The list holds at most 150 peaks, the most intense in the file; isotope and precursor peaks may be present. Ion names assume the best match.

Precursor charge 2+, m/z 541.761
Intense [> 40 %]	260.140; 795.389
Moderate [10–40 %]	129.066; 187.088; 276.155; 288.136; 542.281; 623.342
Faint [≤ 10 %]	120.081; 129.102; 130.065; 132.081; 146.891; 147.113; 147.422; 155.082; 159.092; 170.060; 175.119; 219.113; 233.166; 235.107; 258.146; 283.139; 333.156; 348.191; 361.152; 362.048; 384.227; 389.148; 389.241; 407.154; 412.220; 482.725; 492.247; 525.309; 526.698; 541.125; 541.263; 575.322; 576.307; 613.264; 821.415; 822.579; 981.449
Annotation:
147.113: y1
276.155: y2
389.241: y3
623.342: y5
795.389: y7
981.449: y8
288.136: b2
129.102: y1-18
258.146: y2-18
482.725: y8-17^2+
260.140: a2
235.107: internal SF
348.191: internal SFI
407.154: internal GDSF
120.081: Imm-F
159.092: Imm-W
Ranking:
1. TWGDSFIEK (confidence 99%)
Mods: none; Bond coverage: 6 of 8; Order not shown by the fragments: G3-D4, S5-F6

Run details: Organisms in this study: Spodoptera frugiperda and Trichoplusia ni. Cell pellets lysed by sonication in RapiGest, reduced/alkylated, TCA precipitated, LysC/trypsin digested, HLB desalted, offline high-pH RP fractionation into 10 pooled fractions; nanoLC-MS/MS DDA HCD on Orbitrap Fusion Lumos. The protein sample was treated with trypsin for digestion. Multiply charged fragments may be listed at their singly charged m/z, since the data were charge-deconvoluted.